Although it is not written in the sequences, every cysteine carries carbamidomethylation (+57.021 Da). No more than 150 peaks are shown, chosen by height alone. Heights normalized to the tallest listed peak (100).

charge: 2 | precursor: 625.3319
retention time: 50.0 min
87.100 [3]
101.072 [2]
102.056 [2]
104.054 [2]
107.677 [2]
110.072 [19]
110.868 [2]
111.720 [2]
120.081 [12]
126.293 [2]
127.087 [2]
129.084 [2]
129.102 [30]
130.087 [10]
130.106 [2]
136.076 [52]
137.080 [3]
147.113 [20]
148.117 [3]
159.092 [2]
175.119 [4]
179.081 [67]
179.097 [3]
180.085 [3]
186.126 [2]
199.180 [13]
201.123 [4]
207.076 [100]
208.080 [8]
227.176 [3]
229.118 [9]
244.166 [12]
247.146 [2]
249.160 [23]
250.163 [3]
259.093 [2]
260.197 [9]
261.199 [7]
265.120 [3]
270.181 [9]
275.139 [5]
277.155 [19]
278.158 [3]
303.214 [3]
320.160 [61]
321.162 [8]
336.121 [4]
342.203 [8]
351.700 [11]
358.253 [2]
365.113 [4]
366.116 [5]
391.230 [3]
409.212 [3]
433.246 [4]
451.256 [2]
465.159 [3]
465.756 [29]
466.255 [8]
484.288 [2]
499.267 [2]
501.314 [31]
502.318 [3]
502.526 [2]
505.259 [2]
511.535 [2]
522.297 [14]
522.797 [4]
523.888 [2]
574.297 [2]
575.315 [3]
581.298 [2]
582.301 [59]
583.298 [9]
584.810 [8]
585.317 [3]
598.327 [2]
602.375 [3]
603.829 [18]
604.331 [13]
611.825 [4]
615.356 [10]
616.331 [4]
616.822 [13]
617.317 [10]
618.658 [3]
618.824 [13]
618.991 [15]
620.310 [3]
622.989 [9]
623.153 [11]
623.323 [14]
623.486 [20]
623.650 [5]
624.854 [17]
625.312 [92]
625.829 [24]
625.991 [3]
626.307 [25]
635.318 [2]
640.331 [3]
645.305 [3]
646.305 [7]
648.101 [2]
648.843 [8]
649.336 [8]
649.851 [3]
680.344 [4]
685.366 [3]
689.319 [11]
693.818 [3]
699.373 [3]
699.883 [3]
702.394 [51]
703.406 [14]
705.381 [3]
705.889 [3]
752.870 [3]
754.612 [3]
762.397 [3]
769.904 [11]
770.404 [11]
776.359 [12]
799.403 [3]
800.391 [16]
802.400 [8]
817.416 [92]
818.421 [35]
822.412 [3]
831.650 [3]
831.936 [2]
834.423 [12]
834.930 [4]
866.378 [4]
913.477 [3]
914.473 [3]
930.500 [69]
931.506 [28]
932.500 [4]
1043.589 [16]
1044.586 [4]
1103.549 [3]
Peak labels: 129.102 y1-H2O, 130.087 y1-NH3, 130.106 y1-H2O isotope, 136.076 immonium Y, 137.080 immonium Y isotope, 147.113 y1, 148.117 y1 isotope, 179.081 a1, 180.085 a1 isotope, 199.180 internal-LL-CO, 201.123 internal-LD-CO, 207.076 b1, 208.080 b1 isotope, 227.176 internal-LL, 229.118 internal-LD, 303.214 y2, 320.160 b2, 321.162 b2 isotope, 342.203 internal-LLD, 351.700 y6++, 409.212 y7++, 433.246 b3, 465.756 y8++, 466.255 y8++ isotope, 484.288 y4-NH3, 501.314 y4, 502.318 y4 isotope, 522.297 y9++, 522.797 y9++ isotope, 598.327 y5-NH3, 615.356 y5, 616.331 precursor-H2O++, 616.822 precursor-NH3++, 685.366 y6-NH3, 702.394 y6, 799.403 y7-H2O, 800.391 y7-NH3, 817.416 y7, 818.421 y7 isotope, 913.477 y8-NH3, 914.473 y8-NH3 isotope, 930.500 y8, 931.506 y8 isotope, 1043.589 y9, 1044.586 y9 isotope, 1103.549 b9
Rank 1: (+43.01)-YLLDSNPTRK
Estimated probability: 0.99
PTMs: carbamylation on the N-terminus
Theoretical neutral mass: 1248.6463 Da
Precursor error: +2.4 ppm
Bonds covered: 8 of 9
Neutral mass: 1248.649 Da
Order taken from the database: P7-T8

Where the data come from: The sample analysed here came from Homo sapiens. Sample details: strain: U2OS; treatment: hydroxyurea; time: 2 h; extract: His10-SUMO-2 conjugate purification (denaturing). The protease used was trypsin. Ion dissociation was performed by HCD.